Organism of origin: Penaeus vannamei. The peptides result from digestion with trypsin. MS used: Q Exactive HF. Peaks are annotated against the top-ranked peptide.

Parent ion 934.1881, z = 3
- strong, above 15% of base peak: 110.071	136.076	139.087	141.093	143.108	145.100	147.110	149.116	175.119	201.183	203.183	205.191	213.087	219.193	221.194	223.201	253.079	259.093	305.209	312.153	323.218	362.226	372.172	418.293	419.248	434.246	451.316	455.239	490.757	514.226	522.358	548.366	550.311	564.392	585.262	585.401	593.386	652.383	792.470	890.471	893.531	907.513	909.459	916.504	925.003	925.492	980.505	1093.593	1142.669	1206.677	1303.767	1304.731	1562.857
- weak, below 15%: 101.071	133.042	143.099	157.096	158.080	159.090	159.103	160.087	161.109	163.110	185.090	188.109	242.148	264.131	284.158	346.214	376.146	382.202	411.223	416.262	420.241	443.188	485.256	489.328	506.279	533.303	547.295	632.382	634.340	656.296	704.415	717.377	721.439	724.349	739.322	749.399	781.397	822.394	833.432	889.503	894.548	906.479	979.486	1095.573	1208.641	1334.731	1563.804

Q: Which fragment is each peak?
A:
mz,ion
451.316,y_1
522.358,y_2
593.386,y_3
721.439,y_4
893.531,y_6
1303.767,y_10
652.383,y_10++
419.248,b_1
533.303,b_2
634.340,b_3
909.459,b_5
980.505,b_6
1093.593,b_7
1206.677,b_8
1334.731,b_9
704.415,y_4-NH3
312.153,internal-PDV
376.146,internal-YPD
411.223,internal-PDVV
101.071,imm(Q)
136.076,imm(Y)
305.209,whole tag

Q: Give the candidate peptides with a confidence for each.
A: [+304.2054]-NNTFQALIQYPDVVTAQAAK[+304.2054] - firm

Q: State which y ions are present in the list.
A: y1, y2, y3, y4, y6 and y10.

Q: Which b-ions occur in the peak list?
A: b1, b2, b3, b5, b6, b7, b8 and b9.